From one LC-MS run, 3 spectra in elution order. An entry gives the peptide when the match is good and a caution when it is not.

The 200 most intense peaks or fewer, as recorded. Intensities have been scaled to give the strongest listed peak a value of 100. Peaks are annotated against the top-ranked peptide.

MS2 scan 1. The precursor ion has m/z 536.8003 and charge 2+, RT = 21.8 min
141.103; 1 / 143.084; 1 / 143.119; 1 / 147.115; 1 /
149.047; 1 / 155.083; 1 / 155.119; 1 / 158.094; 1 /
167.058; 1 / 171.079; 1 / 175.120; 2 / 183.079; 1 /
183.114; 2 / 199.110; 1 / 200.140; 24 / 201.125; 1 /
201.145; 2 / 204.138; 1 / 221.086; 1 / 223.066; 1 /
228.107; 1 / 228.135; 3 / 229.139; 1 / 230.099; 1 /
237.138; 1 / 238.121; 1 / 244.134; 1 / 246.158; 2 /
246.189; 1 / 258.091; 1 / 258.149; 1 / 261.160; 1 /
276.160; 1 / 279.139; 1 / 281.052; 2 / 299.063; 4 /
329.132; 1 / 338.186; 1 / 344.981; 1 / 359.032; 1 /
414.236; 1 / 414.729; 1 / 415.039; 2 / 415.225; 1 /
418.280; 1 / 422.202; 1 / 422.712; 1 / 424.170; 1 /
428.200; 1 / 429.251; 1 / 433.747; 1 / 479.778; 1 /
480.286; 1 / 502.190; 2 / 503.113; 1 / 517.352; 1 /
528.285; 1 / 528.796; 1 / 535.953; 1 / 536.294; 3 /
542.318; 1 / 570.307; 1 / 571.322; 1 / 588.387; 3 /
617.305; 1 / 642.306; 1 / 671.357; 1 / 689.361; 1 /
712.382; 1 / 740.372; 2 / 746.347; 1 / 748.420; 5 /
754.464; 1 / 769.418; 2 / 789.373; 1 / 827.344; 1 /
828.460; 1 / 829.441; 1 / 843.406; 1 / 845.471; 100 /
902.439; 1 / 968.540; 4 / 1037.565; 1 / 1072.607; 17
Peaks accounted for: 175.120 (y1 +R); 418.280 (y3 +TK(me)); 517.352 (y4 +V); 588.387 (y5 +A); 748.420 (y6 +C(cam)); 845.471 (y7 +P); 479.778 (y8++ +I); 228.135 (b2 +NI); 158.094 (y1-NH3); 414.236 (y7-H2O++); 414.729 (y7-NH3++); 200.140 (a2); 528.285 (precursor-NH3++); 183.114 (internal VT-H2O); 201.125 (internal VT); 230.099 (internal PC(cam)-CO); 258.091 (internal PC(cam)); 329.132 (internal PC(cam)A); 428.200 (internal PC(cam)AV); 671.357 (internal PC(cam)AVTK(me)); 201.145 (a2 isotope); 229.139 (b2 isotope)
Best candidate: NIPC(cam)AVTK(me)R [85%]
Modifications: carbamidomethylation on C4 and methylation on K8

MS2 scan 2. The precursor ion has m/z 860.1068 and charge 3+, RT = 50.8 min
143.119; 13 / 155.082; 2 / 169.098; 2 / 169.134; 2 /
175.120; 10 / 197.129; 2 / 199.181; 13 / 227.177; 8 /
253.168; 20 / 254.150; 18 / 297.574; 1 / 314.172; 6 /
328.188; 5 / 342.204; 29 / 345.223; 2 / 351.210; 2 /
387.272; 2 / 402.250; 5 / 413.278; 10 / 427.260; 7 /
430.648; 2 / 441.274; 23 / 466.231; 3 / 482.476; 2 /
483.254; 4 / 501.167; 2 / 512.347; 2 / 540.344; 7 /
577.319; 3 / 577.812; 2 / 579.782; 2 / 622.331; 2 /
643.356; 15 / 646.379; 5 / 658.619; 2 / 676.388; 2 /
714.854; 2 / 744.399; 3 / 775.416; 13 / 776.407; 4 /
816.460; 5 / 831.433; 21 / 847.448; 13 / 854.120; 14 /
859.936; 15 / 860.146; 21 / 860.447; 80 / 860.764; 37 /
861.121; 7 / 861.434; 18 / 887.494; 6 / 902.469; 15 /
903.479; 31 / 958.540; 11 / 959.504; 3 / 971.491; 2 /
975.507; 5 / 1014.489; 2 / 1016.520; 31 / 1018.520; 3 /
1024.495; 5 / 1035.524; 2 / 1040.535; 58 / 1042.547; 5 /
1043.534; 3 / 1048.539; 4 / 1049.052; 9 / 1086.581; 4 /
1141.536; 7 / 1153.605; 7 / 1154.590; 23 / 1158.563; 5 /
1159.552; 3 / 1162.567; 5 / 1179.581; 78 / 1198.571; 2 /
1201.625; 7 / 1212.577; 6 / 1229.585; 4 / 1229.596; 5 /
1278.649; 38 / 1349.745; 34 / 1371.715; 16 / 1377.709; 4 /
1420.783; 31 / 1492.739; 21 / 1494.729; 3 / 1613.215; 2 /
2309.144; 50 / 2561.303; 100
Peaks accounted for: 175.120 (y1 +R); 345.223 (y3 +GL); 402.250 (y4 +G); 646.379 (y6 +MI); 775.416 (y7 +E); 903.479 (y8 +Q); 1040.535 (y9 +H); 1153.605 (y10 +I); 577.319 (y10++); 1349.745 (y12 +PV); 1420.783 (y13 +A); 1048.539 (y19++); 1154.590 (y21++ +PD); 483.254 (b4); 1043.534 (b9); 1158.563 (b10 +D); 579.782 (b10++); 1229.585 (b11 +A); 902.469 (b16++); 253.168 (b2-H2O); 254.150 (b2-NH3); 351.210 (b3-NH3); 466.231 (b4-NH3); 622.331 (b6-NH3); 1141.536 (b10-NH3); 1212.577 (b11-NH3); 854.120 (precursor-H2O+++)
Best candidate: QK(me)PDGVFQEDAPVIHQEMIGGLR [90%]
Modifications: methylation on K2

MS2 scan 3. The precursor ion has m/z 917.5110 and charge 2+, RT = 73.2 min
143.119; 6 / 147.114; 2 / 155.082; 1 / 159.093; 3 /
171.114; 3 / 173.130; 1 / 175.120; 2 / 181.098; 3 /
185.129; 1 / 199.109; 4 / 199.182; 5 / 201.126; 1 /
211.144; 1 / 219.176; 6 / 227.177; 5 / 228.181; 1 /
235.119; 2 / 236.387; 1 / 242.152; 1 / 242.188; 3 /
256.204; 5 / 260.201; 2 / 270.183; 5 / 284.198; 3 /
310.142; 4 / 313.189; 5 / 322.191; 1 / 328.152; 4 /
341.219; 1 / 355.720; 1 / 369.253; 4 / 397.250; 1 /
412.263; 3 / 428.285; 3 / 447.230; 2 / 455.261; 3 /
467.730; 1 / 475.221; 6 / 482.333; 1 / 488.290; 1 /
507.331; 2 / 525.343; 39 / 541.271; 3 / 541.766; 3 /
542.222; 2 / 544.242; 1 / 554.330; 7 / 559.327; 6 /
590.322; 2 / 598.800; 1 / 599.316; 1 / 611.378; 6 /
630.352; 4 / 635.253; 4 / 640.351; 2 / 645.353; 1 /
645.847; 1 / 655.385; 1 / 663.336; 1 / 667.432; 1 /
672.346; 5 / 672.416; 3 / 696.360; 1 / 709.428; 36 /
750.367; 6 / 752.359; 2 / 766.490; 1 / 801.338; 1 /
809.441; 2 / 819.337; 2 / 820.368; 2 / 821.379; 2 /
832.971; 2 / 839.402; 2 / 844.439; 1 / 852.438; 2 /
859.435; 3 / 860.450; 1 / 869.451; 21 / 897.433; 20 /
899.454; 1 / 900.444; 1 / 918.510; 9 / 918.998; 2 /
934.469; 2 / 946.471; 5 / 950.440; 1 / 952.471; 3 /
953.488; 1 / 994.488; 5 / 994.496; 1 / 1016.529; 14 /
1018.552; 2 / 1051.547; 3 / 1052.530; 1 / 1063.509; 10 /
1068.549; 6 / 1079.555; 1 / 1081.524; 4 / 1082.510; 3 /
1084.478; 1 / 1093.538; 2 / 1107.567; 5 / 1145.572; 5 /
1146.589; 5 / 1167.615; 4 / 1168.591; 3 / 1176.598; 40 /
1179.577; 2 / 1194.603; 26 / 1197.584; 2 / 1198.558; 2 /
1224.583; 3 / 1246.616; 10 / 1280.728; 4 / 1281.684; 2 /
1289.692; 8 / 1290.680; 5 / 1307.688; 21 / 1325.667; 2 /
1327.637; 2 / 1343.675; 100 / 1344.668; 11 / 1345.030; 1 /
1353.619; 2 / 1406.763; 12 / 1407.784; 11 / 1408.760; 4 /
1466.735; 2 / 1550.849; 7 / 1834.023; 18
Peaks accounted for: 147.114 (y1 +K); 696.360 (y6); 809.441 (y7 +L); 1068.549 (y9 +C(cam)V); 1167.615 (y10 +V); 1550.849 (y14); 171.114 (b1 +(cam)-L); 284.198 (b2 +L); 341.219 (b3 +G); 455.261 (b4 +N); 554.330 (b5 +V); 766.490 (b7 +LV); 143.119 (a1); 256.204 (a2); 1834.023 (precursor)
Best candidate: (cam)-LLGNVLVC(cam)VLAHHFGK [40%]

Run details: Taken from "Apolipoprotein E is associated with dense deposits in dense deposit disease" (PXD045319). Species: Homo sapiens. The sample: material: laser-microdissected glomeruli (FFPE kidney biopsy); clinical group: dense deposit disease. Enzyme: trypsin.